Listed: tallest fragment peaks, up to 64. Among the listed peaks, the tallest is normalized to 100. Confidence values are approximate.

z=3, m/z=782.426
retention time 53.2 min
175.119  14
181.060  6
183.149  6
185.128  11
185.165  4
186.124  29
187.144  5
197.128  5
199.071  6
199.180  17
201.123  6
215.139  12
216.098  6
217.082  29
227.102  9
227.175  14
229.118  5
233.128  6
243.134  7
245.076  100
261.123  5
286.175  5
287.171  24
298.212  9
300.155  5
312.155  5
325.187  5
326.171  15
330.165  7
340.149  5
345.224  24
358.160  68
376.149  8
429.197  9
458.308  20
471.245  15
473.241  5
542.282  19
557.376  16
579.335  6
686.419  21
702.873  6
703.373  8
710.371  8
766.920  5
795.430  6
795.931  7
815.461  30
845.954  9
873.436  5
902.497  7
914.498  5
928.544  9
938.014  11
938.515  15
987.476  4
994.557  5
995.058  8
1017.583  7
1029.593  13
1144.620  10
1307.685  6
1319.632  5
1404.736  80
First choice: DELLAITGKPYDTLEEVIGLR
P(correct): 0.99
Runners-up: none
Mods: none; Share of listed intensity explained: 82%; Bond coverage: 18 of 20; Protein: Aluminum resistance family protein (Cthe_0794, A3DDK0); Protein positions: 116-136; Organism: Acetivibrio thermocellus
Peak assignments:
mz,ion
175.12,y1
185.13,int. LA
186.12,int. GK
187.14,int. IT-CO
197.13,int. IT-H2O
201.12,int. EV-CO
215.14,int. IT
217.08,a2
229.12,int. EV
233.13,int. PY-CO
243.13,int. EL
245.08,b2
261.12,int. PY
286.18,int. AIT
287.17,int. TGK
298.21,int. LLA
330.17,a3
340.15,b3-H2O
345.22,y3
358.16,b3
376.15,int. PYD
458.31,y4
471.25,b4
542.28,b5
557.38,y5
686.42,y6
702.87,y12 2+
703.37,y12 2+ isotope
766.92,y13 2+
795.43,y14 2+
795.93,y14 2+ isotope
815.46,y7
845.95,y15 2+
902.50,y16 2+
928.54,y8
938.01,y17 2+
938.52,y17 2+ isotope
994.56,y18 2+
995.06,y18 2+ isotope
1029.59,y9
1144.62,y10
1307.69,y11
1404.74,y12
Apparently also in the isolation window: LISQPIDFIAFNNYSSEFIK (3+), giving b2 227.18, y6 710.37, y7 873.44, b8 914.50, y8 987.48, y11 1319.63

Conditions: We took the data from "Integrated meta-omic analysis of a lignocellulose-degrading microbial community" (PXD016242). The sample: organism: SEM1b microbial consortium (Ruminiclostridium thermocellum, Coprothermobacter proteolyticus, Methanothermobacter thermautotrophicus and others); material: cells from culture; medium: spruce cellulose medium; time: 18 h. enzyme=trypsin. These are HCD spectra acquired on Q Exactive.